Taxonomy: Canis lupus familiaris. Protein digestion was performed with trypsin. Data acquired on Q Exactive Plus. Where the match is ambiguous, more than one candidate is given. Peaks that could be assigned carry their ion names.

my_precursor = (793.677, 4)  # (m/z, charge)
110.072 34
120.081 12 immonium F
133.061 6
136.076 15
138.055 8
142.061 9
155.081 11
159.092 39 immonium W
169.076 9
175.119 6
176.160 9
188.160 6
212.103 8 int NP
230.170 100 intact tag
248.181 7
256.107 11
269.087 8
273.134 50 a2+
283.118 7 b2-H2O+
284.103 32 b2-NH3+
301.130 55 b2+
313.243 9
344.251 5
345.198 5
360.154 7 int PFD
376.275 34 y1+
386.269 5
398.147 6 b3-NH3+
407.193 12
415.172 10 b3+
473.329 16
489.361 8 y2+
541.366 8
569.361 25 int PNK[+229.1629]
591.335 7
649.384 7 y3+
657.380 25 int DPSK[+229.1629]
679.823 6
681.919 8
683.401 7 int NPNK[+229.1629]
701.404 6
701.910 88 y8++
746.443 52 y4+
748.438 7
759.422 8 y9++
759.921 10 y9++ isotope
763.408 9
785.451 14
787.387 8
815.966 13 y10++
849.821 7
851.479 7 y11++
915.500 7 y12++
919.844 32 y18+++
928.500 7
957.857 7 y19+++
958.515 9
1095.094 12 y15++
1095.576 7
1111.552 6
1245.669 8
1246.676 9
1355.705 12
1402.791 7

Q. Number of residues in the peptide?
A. Residue count: 21.

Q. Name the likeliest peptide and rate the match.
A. NWNPNK[+229.1629]PFDQALDPSK[+229.1629]DPC[+57.0215]LK[+229.1629], confident, 99%

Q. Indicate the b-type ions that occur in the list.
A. b2 and b3.